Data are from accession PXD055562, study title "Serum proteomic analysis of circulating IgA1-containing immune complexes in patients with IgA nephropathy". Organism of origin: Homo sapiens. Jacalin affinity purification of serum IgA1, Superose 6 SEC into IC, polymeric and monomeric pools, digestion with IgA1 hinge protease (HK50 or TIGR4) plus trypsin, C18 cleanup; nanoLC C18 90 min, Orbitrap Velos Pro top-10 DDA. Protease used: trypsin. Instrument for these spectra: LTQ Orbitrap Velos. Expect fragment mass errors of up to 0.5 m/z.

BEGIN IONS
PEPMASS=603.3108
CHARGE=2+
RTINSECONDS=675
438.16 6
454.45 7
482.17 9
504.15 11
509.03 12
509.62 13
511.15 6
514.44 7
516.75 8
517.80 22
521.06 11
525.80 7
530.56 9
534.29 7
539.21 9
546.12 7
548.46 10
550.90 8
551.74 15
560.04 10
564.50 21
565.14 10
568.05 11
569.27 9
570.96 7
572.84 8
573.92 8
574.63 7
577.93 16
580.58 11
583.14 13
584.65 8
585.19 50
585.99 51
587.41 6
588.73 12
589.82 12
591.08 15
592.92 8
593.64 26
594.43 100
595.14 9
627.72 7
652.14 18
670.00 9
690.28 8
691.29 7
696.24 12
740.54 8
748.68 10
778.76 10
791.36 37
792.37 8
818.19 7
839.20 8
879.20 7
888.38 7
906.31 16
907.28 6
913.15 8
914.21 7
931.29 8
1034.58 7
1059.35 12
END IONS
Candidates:
- GNQDTSSQLKK: very strong
Modified residues: none | Formula: C48H84N16O20 | Monoisotopic mass: 1204.6048 Da | Matched intensity: 36% | Cleavages seen: 7 of 10 | Protein: Inter-alpha-trypsin inhibitor heavy chain H2 (ITIH2, P19823) | Position in protein: 478-488 | Organism: Homo sapiens | Specificity: one end was not made by the enzyme
Fragment matches:
y9++ 517.80
y10++ 574.63
b6-H2O 585.19
precursor-H2O++ 594.43
y6 or b7 690.28
y7 791.36
y7 M+1 792.37
b8 818.19
y8-H2O 888.38
y8 906.31
y8 M+1 907.28
b9-H2O 913.15
b9 931.29
y9 1034.58
b10 1059.35